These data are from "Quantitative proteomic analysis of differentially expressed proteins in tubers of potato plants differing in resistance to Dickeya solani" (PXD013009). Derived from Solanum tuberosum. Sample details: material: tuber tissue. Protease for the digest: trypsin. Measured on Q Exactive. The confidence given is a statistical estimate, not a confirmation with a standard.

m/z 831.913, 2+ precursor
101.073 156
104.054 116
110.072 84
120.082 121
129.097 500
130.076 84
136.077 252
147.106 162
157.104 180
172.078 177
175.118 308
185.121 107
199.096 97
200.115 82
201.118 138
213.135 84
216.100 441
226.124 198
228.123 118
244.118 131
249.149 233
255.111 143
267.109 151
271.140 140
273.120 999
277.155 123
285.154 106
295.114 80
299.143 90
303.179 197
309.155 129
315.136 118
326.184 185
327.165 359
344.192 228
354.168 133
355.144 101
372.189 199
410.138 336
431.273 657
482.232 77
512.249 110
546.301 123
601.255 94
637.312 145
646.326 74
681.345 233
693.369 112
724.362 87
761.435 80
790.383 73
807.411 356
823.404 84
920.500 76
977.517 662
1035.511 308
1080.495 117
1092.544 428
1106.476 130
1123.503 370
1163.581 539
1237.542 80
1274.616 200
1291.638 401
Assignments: y1 = 175.12; y3 = 303.18; y4 = 431.27; y5 = 546.30; y6 = 693.37; y7 = 807.41; y8 = 920.50; y9 = 977.52; y10 = 1092.54; y11 = 1163.58; y12 = 1291.64; y12++ = 646.33; y14++ = 724.36; b2 = 216.10; b3 = 273.12; b4 = 372.19; y7-NH3 = 790.38; y12-NH3 = 1274.62; y12-H2O++ = 637.31; b3-H2O = 255.11; b5-H2O = 482.23; a4 = 344.19; parent-NH3++ = 823.40; internal NGV = 271.14; internal GVQ = 285.15; imm. F = 120.08
Top candidate: TNGVQADGINFDKGAR, confident, 99%
Chemical formula: C69H111N23O25
Calculated monoisotopic mass: 1661.8121 Da
Share of listed intensity explained: 53%
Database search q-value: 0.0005
Order taken from the database: T1-N2, G14-A15